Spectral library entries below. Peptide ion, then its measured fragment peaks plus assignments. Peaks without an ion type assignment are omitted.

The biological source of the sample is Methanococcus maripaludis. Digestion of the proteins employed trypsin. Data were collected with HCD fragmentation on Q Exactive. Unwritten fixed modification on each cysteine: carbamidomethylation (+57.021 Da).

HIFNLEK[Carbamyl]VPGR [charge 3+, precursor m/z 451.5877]
329.194 1.00 y3
512.263 0.38 b4
127.087 0.35 internal PG-CO
428.263 0.30 y4
251.151 0.27 b2
175.119 0.27 y1
223.156 0.26 a2
102.056 0.24 imm. E
625.347 0.24 b5
110.072 0.24 imm. H
165.101 0.21 y3++
582.337 0.20 y5-NH3
312.167 0.15 y3-NH3
599.364 0.15 y5
754.390 0.15 b6
398.220 0.09 b3
380.210 0.08 b3-H2O
597.352 0.08 a5
232.141 0.07 y2
711.378 0.06 y6-NH3
120.081 0.04 imm. F
375.204 0.04 internal IFN
484.268 0.04 a4
728.408 0.03 y6
908.464 0.03 b7-NH3
608.322 0.02 b5-NH3
737.365 0.02 b6-NH3
158.093 0.02 y1-NH3
262.119 0.02 internal FN
112.087 0.02 imm. R-NH3
215.115 0.02 y2-NH3
736.379 0.02 b6-H2O
155.082 0.02 internal PG
495.236 0.02 b4-NH3
214.635 0.02 y4++
925.490 0.02 b7
243.135 0.02 internal LE
311.183 0.02 y3-H2O
726.396 0.01 a6
410.251 0.01 y4-H2O
256.635 0.01 b4++
Confidence: 0.90

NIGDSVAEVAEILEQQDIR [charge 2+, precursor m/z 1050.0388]
1214.642 1.00 y10
1513.786 0.84 y13
175.119 0.59 y1
288.204 0.53 y2
1442.749 0.50 y12
901.475 0.48 y7
1313.709 0.45 y11
1143.606 0.41 y9
200.140 0.38 a2
788.389 0.36 y6
1014.560 0.34 y8
228.135 0.29 b2
659.348 0.26 y5
1871.939 0.21 y17
229.119 0.20 internal EV
1699.885 0.18 y15
1612.848 0.15 y14
640.293 0.14 b7-NH3
201.124 0.13 internal EV-CO
201.087 0.13 internal AE
400.184 0.12 b4
403.231 0.12 y3
285.157 0.12 b3
569.259 0.10 b6-NH3
171.113 0.10 internal IG
1197.611 0.09 y10-NH3
885.439 0.09 b9
387.189 0.09 internal SVAE
300.155 0.09 internal VAE
786.366 0.09 b8
1424.735 0.08 y12-H2O
1041.518 0.08 precursor-NH3++
769.339 0.08 b8-NH3
586.282 0.07 b6
227.176 0.07 internal IL
469.202 0.07 b5-H2O
Confidence: 0.99

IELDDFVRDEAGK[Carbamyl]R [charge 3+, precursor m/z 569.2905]
215.140 1.00 a2
732.367 0.98 y12++
243.135 0.64 b2
723.854 0.54 y12-NH3++
796.889 0.49 y13++
175.120 0.41 y1
618.311 0.36 y10++
788.378 0.34 y13-NH3++
675.825 0.33 y11++
560.798 0.30 y9++
766.380 0.19 b13++
667.312 0.14 y11-NH3++
609.798 0.14 y10-NH3++
120.081 0.12 imm. F
552.285 0.10 y9-NH3++
787.883 0.09 y13-H2O++
474.280 0.08 y4
603.323 0.07 y5
487.264 0.06 y8++
158.093 0.06 y1-NH3
718.350 0.06 y6
344.146 0.05 internal LDD
857.424 0.05 y7-NH3
457.252 0.04 y4-NH3
201.124 0.04 internal LD-CO
437.729 0.04 y7++
263.103 0.04 internal DF
586.296 0.03 y5-NH3
235.108 0.03 internal DF-CO
229.119 0.03 internal LD
225.124 0.03 b2-H2O
403.243 0.02 y3
491.215 0.02 internal LDDF
701.326 0.02 y6-NH3
346.223 0.02 y2
129.066 0.02 internal AG
Confidence: 0.90